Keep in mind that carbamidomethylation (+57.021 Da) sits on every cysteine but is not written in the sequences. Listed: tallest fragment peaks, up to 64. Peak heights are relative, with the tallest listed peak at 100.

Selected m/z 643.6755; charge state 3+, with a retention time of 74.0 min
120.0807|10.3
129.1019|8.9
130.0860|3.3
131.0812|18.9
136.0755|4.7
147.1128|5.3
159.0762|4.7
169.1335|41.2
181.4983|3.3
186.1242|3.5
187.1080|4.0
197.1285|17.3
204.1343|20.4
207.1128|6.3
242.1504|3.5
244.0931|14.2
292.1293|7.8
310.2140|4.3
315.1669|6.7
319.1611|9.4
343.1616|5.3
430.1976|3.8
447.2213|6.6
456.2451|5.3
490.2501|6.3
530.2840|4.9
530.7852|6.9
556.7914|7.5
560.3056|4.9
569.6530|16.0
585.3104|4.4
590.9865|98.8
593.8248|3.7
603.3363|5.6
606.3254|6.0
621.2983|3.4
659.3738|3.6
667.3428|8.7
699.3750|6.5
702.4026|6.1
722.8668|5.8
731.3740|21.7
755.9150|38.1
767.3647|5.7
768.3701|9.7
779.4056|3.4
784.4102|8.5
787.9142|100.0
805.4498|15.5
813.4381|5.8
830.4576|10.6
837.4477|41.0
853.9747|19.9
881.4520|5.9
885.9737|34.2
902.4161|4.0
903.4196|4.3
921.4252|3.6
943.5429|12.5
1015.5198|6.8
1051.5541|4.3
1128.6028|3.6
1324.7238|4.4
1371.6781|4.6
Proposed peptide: SAPVLQM[Oxidation]IREEVIQDGK
Estimated probability: 99%
Monoisotopic mass: 1928.0037 Da | Mass error: +0.5 ppm | Share of listed intensity explained: 63% | Backbone bonds with an ion: 12 of 16 | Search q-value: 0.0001 | Species: Pisum sativum
Marked peaks: y1 (147.1128); y2 (204.1343); y3 (319.1611); y4 (447.2213); y5 (560.3056); y6 (659.3738); y10++ (593.8248); y11++ (667.3428); y12++ (731.3740); y13++ (787.9142); y14++ (837.4477); y15++ (885.9737); y15+++ (590.9865); b2 (159.0762); y1-H2O (129.1019); y1-NH3 (130.0860); y2-H2O (186.1242); y2-NH3 (187.1080); y4-NH3 (430.1976); y10-NH3++ (585.3104); y12-CH4SO++ (699.3750); y13-CH4SO++ (755.9150); y13-NH3++ (779.4056); y14-CH4SO++ (805.4498); y15-CH4SO++ (853.9747); a2 (131.0812); PVL internal (310.2140)
Further peaks fit a co-eluting peptide: AGDVLQVIDVEK/2 at m/z 643.35, with b3 (244.0931); b4 (343.1616); b5 (456.2451); y4 (490.2501); y5 (603.3363); y6 (702.4026); y7 (830.4576); y8 (943.5429)

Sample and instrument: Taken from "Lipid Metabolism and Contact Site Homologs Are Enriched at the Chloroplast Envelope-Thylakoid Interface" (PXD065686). The sample was sourced from Lathyrus oleraceus. Experimental condition: material: chloroplast membrane fraction; extract: sucrose gradient membrane fraction, in-gel tryptic digest. The peptides come from proteins digested with trypsin. MS/MS acquired on Orbitrap Eclipse.